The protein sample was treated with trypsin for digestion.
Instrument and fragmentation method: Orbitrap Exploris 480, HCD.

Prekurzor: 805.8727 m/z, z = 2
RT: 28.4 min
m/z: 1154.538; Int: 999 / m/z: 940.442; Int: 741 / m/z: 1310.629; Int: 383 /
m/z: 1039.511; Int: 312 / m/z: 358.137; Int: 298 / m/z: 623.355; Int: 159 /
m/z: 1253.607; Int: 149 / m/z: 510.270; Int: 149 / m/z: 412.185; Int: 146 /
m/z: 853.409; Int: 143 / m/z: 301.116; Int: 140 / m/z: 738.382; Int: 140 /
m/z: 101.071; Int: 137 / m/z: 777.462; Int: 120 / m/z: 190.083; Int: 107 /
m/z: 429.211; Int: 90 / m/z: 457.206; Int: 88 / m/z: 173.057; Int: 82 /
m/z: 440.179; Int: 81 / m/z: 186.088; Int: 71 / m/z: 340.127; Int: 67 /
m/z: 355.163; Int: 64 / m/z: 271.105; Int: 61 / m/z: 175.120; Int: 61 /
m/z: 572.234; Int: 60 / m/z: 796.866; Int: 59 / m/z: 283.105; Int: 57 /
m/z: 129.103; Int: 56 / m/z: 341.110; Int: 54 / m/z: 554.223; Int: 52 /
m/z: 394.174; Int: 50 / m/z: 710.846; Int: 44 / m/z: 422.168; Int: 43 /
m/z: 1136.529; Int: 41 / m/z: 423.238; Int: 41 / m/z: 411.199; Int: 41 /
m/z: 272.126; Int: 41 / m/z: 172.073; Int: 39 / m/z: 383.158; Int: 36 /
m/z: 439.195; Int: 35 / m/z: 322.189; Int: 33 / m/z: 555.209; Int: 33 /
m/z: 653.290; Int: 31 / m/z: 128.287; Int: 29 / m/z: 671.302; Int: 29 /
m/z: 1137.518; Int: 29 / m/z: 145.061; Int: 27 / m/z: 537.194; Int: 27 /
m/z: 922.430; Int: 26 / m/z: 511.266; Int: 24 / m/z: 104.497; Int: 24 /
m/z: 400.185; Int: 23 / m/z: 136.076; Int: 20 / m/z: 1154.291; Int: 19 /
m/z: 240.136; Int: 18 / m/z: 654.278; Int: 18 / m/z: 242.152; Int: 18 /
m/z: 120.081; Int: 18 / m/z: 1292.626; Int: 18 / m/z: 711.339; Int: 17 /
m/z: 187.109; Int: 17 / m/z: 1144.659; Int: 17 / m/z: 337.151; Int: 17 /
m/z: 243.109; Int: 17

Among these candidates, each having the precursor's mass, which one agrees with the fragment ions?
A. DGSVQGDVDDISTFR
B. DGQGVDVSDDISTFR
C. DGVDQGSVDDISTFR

Candidate B.

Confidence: 99%
Identified fragments: 175.120: y1 | 322.189: y2 | 423.238: y3 | 510.270: y4 | 623.355: y5 | 738.382: y6 | 853.409: y7 | 940.442: y8 | 1039.511: y9 | 1154.538: y10 | 1253.607: y11 | 1310.629: y12 | 173.057: b2 | 301.116: b3 | 358.137: b4 | 457.206: b5 | 572.234: b6 | 671.302: b7 | 922.430: y8-H2O | 1136.529: y10-H2O | 1137.518: y10-NH3 | 1292.626: y12-H2O | 710.846: y13-H2O^2 | 711.339: y13-NH3^2 | 283.105: b3-H2O | 340.127: b4-H2O | 341.110: b4-NH3 | 439.195: b5-H2O | 440.179: b5-NH3 | 554.223: b6-H2O | 555.209: b6-NH3 | 653.290: b7-H2O | 654.278: b7-NH3 | 145.061: a2 | 429.211: a5 | 796.866: prec-H2O^2 | 186.088: internal GQ | 187.109: internal VS | 243.109: internal GQG | 272.126: internal GVD | 400.185: internal QGVD | 101.071: imm Q | 120.081: imm F